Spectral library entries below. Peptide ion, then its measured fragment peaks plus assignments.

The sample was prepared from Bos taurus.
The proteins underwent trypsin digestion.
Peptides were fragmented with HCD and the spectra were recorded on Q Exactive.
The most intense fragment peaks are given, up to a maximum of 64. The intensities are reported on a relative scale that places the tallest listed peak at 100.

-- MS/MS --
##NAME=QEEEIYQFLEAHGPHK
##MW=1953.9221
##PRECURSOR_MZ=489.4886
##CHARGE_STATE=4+
       m/z    rel_int        Ion
================================
    143.08          7
    143.12          8
    147.11         23       y(1)
    173.13         22
    181.10          8
    187.11        100
    199.18          9
    201.12         19
    204.13          8
    215.10         13
    216.63         66
    227.10         20
    229.12          9
    233.17         19
    241.08         15   b(2)-NH3
    243.13          8
    244.17         11
    259.09          8
    261.16         11
    262.14         19
    292.13         12
    304.00         17
    340.19         12
    351.20         10
    370.12         12   b(3)-NH3
    392.14         11
    400.23         23
    400.98          9
    407.10          8
    411.22         24
    438.24          9       y(4)
    444.74         11     y(8)++
    459.74         17
    477.24         12
    498.18         11   b(4)-H2O
    499.17         10   b(4)-NH3
    505.23          8
    509.26          9 y(9)-H2O++
    509.76         10 y(9)-NH3++
    516.19         28       b(4)
    518.27         31     y(9)++
    524.26         26
    561.29          9
    573.29         17 y(10)-H2O++
    573.79         31 y(10)-NH3++
    575.30          9       y(5)
    576.32          7
    577.37          7
    580.80         12
    589.32         26
    611.27         14   b(5)-H2O
    629.27         27       b(5)
    646.33         19       y(6)
    649.39         13
    702.40         12
    722.35          9
    764.42         86
    775.38         16       y(7)
    777.42         30
    799.45         18
    821.43         38
    837.46         12
    889.46          8
   1047.52         18
Estimated confidence: 99%

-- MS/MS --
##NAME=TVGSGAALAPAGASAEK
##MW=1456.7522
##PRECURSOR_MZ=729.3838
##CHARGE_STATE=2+
       m/z    rel_int        Ion
================================
    144.07          8
    157.13         13 internal-AL-CO
    167.03         22
    173.13         81       a(2)
    179.03         14
    185.13         13 internal-AL
    186.08         25
    197.04         25
    201.12         37       b(2)
    204.09         36
    217.05         38
    256.08          8
    258.15         14       b(3)
    273.12         10 internal-GSGA
    274.09         79
    292.10         21
    303.99         15
    344.16         11
    428.26         13
    434.22          9       y(4)
    437.21         15
    439.23          9
    455.23         33   b(6)-H2O
    469.31         11
    508.25         12
    510.27         13
    526.26         34   b(7)-H2O
    528.28          9
    544.28         20
    562.28         10       y(6)
    594.29         31
    595.65         21
    595.99         20
    596.32          8
    615.31         48   y(7)-H2O
    619.33          9
    619.66         12
    619.85         20
    639.35         19   b(8)-H2O
    657.03         29
    657.36         24       b(8)
    657.69         14
    663.34          9
    710.38         14   b(9)-H2O
    712.37         17
    731.38         53
    801.41        100       y(9)
    855.51         12
    857.45          8
    892.98         20
    893.46         10
    914.49         67      y(10)
    985.03          9
    985.53         63      y(11)
   1004.49          9
   1007.47         11
   1056.57         17      y(12)
   1063.51          9
   1090.53         14
   1113.58         26      y(13)
   1200.62         14      y(14)
   1238.70         70
   1257.64         41      y(15)
   1259.63         12
Estimated confidence: 99%